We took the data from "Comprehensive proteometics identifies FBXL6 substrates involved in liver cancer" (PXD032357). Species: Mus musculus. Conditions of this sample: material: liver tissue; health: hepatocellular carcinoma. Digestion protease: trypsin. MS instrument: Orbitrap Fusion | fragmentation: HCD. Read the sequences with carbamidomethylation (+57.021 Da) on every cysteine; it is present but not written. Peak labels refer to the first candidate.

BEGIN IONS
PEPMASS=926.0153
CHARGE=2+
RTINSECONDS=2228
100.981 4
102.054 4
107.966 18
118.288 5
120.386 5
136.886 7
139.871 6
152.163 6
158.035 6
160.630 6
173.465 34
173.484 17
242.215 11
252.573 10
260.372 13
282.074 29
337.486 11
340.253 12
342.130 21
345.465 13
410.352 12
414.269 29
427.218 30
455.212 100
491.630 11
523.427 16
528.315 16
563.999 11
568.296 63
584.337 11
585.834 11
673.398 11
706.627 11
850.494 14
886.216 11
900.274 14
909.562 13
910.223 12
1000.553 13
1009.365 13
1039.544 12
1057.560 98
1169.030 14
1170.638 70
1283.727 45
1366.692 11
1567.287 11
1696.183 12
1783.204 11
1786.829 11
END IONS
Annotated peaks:
414.269: y(4)
528.315: y(5)
1000.553: y(8)
1057.560: y(9)
1170.638: y(10)
585.834: y(10)(2+)
1283.727: y(11)
342.130: b(3)
455.212: b(4)
568.296: b(5)
1039.544: y(9)-H2O
427.218: a(4)
102.054: imm. E
Proposed peptide: (pyro)-QTELLLLGTK(gg)ENPGLK (very high, 98%)
Modified residues: cyclisation to pyroglutamate on the N-terminus and a diglycine remnant of ubiquitin on K10
Monoisotopic mass: 1850.0149 Da
Bond coverage: 8 of 15
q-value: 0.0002
Protein match: Peroxisomal sarcosine oxidase (Pipox, Q9D826)
Species: Mus musculus
Observed mass: 1850.016 Da